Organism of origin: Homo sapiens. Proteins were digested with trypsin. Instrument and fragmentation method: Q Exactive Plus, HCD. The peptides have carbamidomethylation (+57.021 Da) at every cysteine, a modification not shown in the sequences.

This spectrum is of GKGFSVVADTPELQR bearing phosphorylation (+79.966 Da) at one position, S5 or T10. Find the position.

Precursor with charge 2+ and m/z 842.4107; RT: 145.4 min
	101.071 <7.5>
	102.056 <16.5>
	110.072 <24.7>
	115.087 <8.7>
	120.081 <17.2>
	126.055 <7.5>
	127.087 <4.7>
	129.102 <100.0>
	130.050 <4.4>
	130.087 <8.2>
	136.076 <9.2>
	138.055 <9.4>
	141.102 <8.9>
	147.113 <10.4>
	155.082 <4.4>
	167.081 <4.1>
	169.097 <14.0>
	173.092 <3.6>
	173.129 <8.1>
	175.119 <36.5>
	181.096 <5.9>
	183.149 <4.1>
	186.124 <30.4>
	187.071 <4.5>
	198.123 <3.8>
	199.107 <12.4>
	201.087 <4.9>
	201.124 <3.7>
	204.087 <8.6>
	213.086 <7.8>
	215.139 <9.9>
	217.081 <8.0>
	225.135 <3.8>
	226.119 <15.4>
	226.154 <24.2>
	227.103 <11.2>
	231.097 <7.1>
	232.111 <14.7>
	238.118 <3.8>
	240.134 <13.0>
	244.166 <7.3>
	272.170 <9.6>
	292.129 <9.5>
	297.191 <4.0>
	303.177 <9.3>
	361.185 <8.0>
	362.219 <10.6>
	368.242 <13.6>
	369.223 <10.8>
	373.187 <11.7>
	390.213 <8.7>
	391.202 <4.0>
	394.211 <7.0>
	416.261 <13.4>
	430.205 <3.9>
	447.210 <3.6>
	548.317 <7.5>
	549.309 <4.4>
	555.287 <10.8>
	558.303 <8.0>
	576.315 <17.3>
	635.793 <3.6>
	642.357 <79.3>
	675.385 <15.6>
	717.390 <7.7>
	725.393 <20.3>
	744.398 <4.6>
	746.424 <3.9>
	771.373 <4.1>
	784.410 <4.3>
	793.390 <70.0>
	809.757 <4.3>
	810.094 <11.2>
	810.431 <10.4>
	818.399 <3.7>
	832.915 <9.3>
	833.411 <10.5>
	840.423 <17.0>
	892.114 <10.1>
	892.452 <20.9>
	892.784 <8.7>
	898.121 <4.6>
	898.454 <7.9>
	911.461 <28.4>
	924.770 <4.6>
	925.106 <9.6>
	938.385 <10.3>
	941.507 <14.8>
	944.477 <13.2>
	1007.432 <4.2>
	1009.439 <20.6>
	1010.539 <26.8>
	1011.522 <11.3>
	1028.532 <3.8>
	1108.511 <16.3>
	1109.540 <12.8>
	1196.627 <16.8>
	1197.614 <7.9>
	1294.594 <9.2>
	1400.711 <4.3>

Localized to T10: GKGFSVVADT(+79.97)PELQR. Agreement with b(6) at 576.315, y(8) at 1009.439 and y(9) at 1108.511 is found for T10 but not for S5.

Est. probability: 99%
Assignments:
mz,ion
101.071,imm(Q)
102.056,imm(E)
120.081,imm(F)
169.097,b(2)-NH3
175.119,y(1)
186.124,b(2)
225.135,b(3)-H2O
226.119,b(3)-NH3
292.129,int(GFS)
303.177,y(2)
362.219,a(4)
373.187,b(4)-NH3
390.213,b(4)
416.261,y(3)
548.317,a(6)
558.303,b(6)-H2O
576.315,b(6)
642.357,y(5)
675.385,b(7)
725.393,y(6)-H3PO4
746.424,b(8)
833.411,precursor-H2O++
840.423,y(7)-H3PO4
911.461,y(8)-H3PO4
938.385,y(7)
944.477,b(10)-H3PO4
1009.439,y(8)
1010.539,y(9)-H3PO4
1108.511,y(9)
1196.627,y(11)-H3PO4
1294.594,y(11)
1400.711,y(13)-H3PO4